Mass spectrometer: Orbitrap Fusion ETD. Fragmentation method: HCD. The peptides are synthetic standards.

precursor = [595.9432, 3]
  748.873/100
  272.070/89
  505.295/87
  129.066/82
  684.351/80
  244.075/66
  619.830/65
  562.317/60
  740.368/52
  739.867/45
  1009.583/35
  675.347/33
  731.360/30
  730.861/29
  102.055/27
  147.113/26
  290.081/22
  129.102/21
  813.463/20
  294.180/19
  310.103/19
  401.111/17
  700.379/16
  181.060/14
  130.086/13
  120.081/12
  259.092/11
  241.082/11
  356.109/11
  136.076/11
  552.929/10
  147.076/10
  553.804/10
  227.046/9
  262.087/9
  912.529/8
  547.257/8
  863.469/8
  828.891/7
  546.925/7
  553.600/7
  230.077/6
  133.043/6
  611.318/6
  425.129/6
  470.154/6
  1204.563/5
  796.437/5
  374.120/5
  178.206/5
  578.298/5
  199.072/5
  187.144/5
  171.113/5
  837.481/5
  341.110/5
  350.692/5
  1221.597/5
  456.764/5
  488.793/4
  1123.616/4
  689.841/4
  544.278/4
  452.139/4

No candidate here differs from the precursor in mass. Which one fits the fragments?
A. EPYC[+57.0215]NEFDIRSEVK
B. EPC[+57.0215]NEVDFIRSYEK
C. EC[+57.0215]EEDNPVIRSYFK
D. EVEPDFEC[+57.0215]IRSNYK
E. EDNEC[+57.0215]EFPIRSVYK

Answer: C (EC[+57.0215]EEDNPVIRSYFK). Looking at matched b and y ions, we get 2 for A, 2 for B, 17 for C, 2 for D and 4 for E.

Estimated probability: 0.99
Peak annotations:
- y1, 147.113
- y2, 294.180
- y4, 544.278
- y5, 700.379
- y5^2, 350.692
- y6, 813.463
- y7, 912.529
- y7^2, 456.764
- y8, 1009.583
- y8^2, 505.295
- y9, 1123.616
- y9^2, 562.317
- y10^2, 619.830
- y11^2, 684.351
- y12^2, 748.873
- y13^2, 828.891
- y13^3, 552.929
- b2, 290.081
- y1-18, 129.102
- y1-17, 130.086
- y6-17, 796.437
- y9-17^2, 553.804
- y10-17^2, 611.318
- y11-18^2, 675.347
- y12-18^2, 739.867
- b2-18, 272.070
- b3-18, 401.111
- a1, 102.055
- a2, 262.087
- int DN, 230.077
- int EE-18, 241.082
- int EE, 259.092
- int EED-18, 356.109
- int EED, 374.120
- immonium F, 120.081
- immonium C(cam), 133.043
- immonium Y, 136.076
- y12-18^2+i, 740.368